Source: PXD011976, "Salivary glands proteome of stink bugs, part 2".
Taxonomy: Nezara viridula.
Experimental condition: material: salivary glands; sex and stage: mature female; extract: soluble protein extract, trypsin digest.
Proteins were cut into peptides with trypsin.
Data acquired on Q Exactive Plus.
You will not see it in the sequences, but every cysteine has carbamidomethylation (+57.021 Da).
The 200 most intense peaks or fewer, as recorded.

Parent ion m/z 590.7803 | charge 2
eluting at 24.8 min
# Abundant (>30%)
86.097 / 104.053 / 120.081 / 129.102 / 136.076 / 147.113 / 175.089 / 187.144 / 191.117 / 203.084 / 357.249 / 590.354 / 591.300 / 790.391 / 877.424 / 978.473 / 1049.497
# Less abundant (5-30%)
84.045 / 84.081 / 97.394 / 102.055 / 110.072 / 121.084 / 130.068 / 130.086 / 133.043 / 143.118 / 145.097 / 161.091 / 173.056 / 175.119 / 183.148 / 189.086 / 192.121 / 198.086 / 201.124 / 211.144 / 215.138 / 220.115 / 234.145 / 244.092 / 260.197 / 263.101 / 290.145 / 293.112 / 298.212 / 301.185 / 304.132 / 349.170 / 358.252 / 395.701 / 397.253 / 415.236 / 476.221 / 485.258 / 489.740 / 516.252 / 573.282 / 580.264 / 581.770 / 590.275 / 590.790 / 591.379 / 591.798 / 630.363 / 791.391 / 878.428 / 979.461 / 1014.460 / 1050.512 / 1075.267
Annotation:
147.113 y1 +K
260.197 y2 +L
357.249 y3 +P
630.363 y5 +CL
790.391 y6 +C
395.701 y6 2+
877.424 y7 +S
978.473 y8 +T
489.740 y8 2+
203.084 b2 +MA
304.132 b3 +T
129.102 y1-H2O
130.086 y1-NH3
516.252 y9-H2O 2+
175.089 a2
581.770 prec-H2O 2+
161.091 TS-CO internal
183.148 LP-CO internal
189.086 TS internal
211.144 LP internal
84.081 immonium K-NH3
86.097 immonium L/I
104.053 immonium M
133.043 immonium C(cam)
358.252 y3 M+1
791.391 y6 M+1
878.428 y7 M+1
Top hit: MATSCCLPLK
How sure: almost certain, 99%
Modifications: only the fixed ones; Chemical formula: C48H85N13O15S3; Monoisotopic mass: 1179.5450 Da; Share of listed intensity explained: 49%; Protein: NEDD8-activating enzyme E1 catalytic subunit (NEZAVI_LOCUS11858, A0A9P0HIL1); Position in protein: 310-319; Protein's organism: Nezara viridula; Observed mass: 1179.546 Da; Order taken from the database: M1-A2, C6-L7